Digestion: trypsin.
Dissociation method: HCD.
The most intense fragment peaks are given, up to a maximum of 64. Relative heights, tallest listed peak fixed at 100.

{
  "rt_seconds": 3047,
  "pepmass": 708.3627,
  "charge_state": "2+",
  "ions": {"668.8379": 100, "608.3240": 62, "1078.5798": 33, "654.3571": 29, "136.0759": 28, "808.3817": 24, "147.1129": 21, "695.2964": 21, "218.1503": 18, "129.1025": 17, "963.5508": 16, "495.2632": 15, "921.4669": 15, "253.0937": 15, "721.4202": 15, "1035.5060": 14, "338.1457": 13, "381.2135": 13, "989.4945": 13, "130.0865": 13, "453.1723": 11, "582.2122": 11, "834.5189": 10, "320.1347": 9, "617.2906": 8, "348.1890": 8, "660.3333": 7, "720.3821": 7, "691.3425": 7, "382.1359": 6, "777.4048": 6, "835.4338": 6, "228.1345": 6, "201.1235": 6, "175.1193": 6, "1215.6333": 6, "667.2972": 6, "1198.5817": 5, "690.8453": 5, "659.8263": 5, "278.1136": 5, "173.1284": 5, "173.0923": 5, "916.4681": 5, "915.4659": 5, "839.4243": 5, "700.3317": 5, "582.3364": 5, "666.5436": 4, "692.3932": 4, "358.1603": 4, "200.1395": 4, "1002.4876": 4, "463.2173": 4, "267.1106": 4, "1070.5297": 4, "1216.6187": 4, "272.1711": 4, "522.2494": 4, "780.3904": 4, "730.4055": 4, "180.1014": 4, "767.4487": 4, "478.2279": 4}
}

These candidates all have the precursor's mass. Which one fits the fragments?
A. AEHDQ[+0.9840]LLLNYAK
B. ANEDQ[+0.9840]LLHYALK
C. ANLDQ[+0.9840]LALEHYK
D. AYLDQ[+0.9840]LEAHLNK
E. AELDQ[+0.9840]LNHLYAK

Answer A: AEHDQ[+0.9840]LLLNYAK. b and y ions that find a matching peak: 18 for A, 1 for B, 1 for C, 4 for D and 7 for E.

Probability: 99%
Annotated peaks:
- y1, 147.1129
- y2, 218.1503
- y3, 381.2135
- y4, 495.2632
- y6, 721.4202
- y7, 834.5189
- y8, 963.5508
- y9, 1078.5798
- y10, 1215.6333
- y10++, 608.3240
- b3, 338.1457
- b4, 453.1723
- b5, 582.2122
- b6, 695.2964
- b7, 808.3817
- b8, 921.4669
- b9, 1035.5060
- b10, 1198.5817
- y1-H2O, 129.1025
- y1-NH3, 130.0865
- y2-H2O, 200.1395
- y2-NH3, 201.1235
- y4-NH3, 478.2279
- b3-H2O, 320.1347
- a2, 173.0923
- a7, 780.3904
- int(LN), 228.1345
- int(HD), 253.0937
- int(EH), 267.1106
- int(NY), 278.1136
- int(DQ[+0.9840]L), 358.1603
- int(EHD), 382.1359
- immonium Y, 136.0759